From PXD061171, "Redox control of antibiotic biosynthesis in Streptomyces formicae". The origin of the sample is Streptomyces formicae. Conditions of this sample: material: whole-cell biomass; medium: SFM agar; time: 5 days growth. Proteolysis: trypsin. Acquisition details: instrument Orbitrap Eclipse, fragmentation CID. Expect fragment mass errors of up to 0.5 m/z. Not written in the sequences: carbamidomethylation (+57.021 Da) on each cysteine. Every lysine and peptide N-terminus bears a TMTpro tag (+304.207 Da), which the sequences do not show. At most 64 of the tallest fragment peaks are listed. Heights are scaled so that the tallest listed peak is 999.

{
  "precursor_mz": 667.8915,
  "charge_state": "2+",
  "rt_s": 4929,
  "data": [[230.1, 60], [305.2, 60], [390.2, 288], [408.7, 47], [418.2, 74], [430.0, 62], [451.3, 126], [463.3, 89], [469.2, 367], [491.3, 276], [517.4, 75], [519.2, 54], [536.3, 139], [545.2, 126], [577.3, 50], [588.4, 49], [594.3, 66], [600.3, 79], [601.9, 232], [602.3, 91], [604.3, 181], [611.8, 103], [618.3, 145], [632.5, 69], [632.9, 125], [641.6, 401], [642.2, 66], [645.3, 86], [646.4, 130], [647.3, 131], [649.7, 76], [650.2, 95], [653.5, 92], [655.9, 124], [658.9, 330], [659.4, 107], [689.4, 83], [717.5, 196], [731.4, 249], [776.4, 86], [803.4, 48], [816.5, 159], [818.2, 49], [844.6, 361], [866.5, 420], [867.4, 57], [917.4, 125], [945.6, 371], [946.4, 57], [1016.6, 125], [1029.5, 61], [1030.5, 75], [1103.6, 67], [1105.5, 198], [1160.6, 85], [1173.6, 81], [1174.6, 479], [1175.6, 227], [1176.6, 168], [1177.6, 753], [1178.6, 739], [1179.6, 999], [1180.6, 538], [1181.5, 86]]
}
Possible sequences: {"WILVEASGR": "very high, 99%"}
PTMs: only the fixed ones | Molecular formula: C55[13C]7H100N14[15N]2O16 | Calculated mass: 1333.7679 Da | Mass error: +0.4 ppm | Matched intensity: 28% | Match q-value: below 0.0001 | Organism: Streptomyces formicae | Stretches of unproven order: none
Explained peaks:
390.2 → y4+
519.2 → y5+
618.3 → y6+
731.4 → y7+
844.6 → y8+
491.3 → b1+
604.3 → b2+
717.5 → b3+
816.5 → b4+
945.6 → b5+
1016.6 → b6+
1103.6 → b7+
1160.6 → b8+
600.3 → y6-H2O+
463.3 → a1+
689.4 → a3+
658.9 → precursor-H2O++
946.4 → b5+ isotope